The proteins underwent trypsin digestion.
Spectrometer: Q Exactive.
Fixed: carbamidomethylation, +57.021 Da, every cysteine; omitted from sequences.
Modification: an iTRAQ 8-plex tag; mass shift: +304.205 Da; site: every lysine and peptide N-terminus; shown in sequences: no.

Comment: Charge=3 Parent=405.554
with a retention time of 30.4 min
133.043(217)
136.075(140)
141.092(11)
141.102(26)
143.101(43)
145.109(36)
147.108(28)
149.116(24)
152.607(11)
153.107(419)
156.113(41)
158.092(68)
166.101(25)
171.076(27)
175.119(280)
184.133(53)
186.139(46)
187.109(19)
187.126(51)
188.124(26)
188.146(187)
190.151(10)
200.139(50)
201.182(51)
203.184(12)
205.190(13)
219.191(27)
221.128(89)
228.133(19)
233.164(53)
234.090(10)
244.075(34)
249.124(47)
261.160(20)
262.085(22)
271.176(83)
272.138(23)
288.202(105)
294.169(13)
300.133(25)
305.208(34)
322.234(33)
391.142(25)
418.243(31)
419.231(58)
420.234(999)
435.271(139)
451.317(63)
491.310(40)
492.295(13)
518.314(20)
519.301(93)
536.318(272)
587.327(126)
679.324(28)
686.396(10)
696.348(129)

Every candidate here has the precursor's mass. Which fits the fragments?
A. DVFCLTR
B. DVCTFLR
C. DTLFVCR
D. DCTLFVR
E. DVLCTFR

Choice B (DVCTFLR).

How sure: 99%
Peak assignments:
imm(C(cam))	133.043
y1-NH3	158.092
y1	175.119
TF-CO internal	221.128
FL-CO internal	233.164
CT-CO internal	234.090
CT-H2O internal	244.075
TF internal	249.124
FL internal	261.160
CT internal	262.085
y2-NH3	271.176
y2	288.202
y3-NH3	418.243
b1	420.234
y3	435.271
a2	491.310
y4	536.318
y5-NH3	679.324
y5	696.348